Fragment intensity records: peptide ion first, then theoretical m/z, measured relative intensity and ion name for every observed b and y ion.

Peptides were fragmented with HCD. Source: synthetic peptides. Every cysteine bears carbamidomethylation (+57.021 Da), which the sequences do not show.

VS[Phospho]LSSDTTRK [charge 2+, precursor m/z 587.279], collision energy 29
147.113, 7.0 y1
267.074, 8.0 b2
303.214, 3.0 y2
354.188, 8.0 y6^2
397.704, 21.0 y7^2
404.262, 5.0 y3
454.246, 17.0 y8^2
505.309, 36.0 y4
537.745, 18.0 y9^2
620.336, 21.0 y5
707.368, 46.0 y6
794.400, 100.0 y7
907.484, 14.0 y8

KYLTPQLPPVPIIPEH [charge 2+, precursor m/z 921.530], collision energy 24
156.077, 20.0 y1
292.166, 2.0 b2
382.172, 100.0 y3
405.250, 3.0 b3
495.256, 7.0 y4
506.297, 19.0 b4
617.863, 2.0 b11^2
668.885, 2.0 y12^2
674.405, 2.0 b12^2
705.393, 17.0 y6
730.947, 3.0 b13^2
731.409, 4.0 b6
843.995, 1.0 b15^2
844.493, 37.0 b7
857.482, 2.0 y15^2
901.514, 2.0 y8
941.545, 1.0 b8
998.567, 38.0 y9
1111.651, 2.0 y10
1137.667, 15.0 b10
1336.762, 15.0 y12
1347.803, 4.0 b12
1437.810, 1.0 y13
1460.888, 23.0 b13

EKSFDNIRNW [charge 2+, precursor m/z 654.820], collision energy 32
205.097, 6.0 y1
258.145, 8.0 b2
319.140, 4.0 y2
345.177, 11.0 b3
475.241, 17.0 y3
552.775, 5.0 b9^2
588.325, 10.0 y4
590.299, 14.0 y9^2
607.272, 2.0 b5
702.368, 32.0 y5
817.395, 34.0 y6
964.464, 38.0 y7
990.500, 2.0 b8
1051.496, 100.0 y8

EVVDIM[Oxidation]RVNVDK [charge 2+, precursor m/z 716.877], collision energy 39
147.113, 58.0 y1
229.118, 100.0 b2
262.140, 66.0 y2
328.187, 9.0 b3
361.208, 16.0 y3
443.214, 13.0 b4
475.251, 9.0 y4
553.287, 5.0 y9^2
574.320, 8.0 y5
730.421, 16.0 y6
859.434, 9.0 b7
877.456, 13.0 y7
990.540, 19.0 y8
1072.546, 8.0 b9
1105.567, 15.0 y9
1204.635, 16.0 y10

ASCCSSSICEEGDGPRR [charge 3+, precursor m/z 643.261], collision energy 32
159.076, 9.0 b2
175.119, 9.0 y1
243.151, 19.0 y4^2
319.107, 4.0 b3
393.696, 4.0 y7^2
458.218, 2.0 y8^2
479.138, 2.0 b4
485.294, 35.0 y4
538.233, 12.0 y9^2
594.775, 10.0 y10^2
638.291, 21.0 y11^2
657.343, 3.0 y6
681.807, 41.0 y12^2
725.323, 96.0 y13^2
786.385, 1.0 y7
805.338, 100.0 y14^2
877.332, 5.0 b16^2
885.354, 38.0 y15^2
928.870, 6.0 y16^2

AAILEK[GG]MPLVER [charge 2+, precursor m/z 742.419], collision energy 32
143.081, 7.0 b2
175.119, 19.0 y1
256.166, 51.0 b3
304.162, 14.0 y2
369.250, 7.0 b4
403.230, 8.0 y3
493.776, 10.0 y7^2
498.292, 8.0 b5
613.367, 100.0 y5
614.840, 21.0 y9^2
671.382, 5.0 y10^2
740.430, 8.0 b6
744.407, 72.0 y6
986.545, 72.0 y7
1115.588, 85.0 y8
1228.672, 59.0 y9
1341.756, 10.0 y10

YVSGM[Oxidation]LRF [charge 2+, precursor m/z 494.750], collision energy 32
166.086, 2.0 y1
263.139, 13.0 b2
322.187, 2.0 y2
435.271, 3.0 y3
582.307, 2.0 y4
639.328, 10.0 y5
726.360, 100.0 y6
825.429, 12.0 y7

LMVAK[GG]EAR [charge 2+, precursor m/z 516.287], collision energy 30
175.119, 4.0 y1
245.132, 43.0 b2
246.156, 8.0 y2
309.172, 2.0 y4^2
344.200, 7.0 b3
344.690, 5.0 y5^2
375.199, 8.0 y3
394.225, 23.0 y6^2
415.237, 1.0 b4
459.745, 11.0 y7^2
617.337, 23.0 y4
688.374, 66.0 y5
787.442, 100.0 y6
918.483, 16.0 y7

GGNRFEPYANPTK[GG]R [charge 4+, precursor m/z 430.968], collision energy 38
115.050, 14.0 b2
175.119, 29.0 y1
193.101, 5.0 b4^2
229.093, 2.0 b3
308.182, 23.0 y4^2
331.156, 2.0 b6^2
365.204, 1.0 y5^2
379.683, 8.0 b7^2
385.194, 53.0 b4
417.257, 31.0 y2
461.214, 1.0 b8^2
518.305, 26.0 y3
530.780, 2.0 y8^2
532.263, 23.0 b5
615.357, 100.0 y4
661.305, 42.0 b6
729.400, 27.0 y5
758.358, 3.0 b7
800.437, 47.0 y6
832.419, 2.0 y13^2
921.421, 4.0 b8
963.501, 21.0 y7
992.458, 2.0 b9

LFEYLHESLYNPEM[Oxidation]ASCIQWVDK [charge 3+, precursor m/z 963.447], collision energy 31
147.113, 21.0 y1
261.160, 36.0 b2
262.140, 85.0 y2
361.208, 46.0 y3
390.202, 15.0 b3
547.287, 85.0 y4
553.266, 12.0 b4
675.346, 18.0 y5
740.334, 90.0 y12^2
753.867, 10.0 b12^2
803.409, 40.0 b6
932.451, 57.0 b7
948.461, 34.0 y7
1019.483, 53.0 b8
1035.493, 91.0 y8
1106.530, 58.0 y9
1132.567, 57.0 b9
1253.565, 53.0 y10
1295.631, 68.0 b10
1382.608, 14.0 y11
1409.674, 100.0 b11
1479.661, 20.0 y12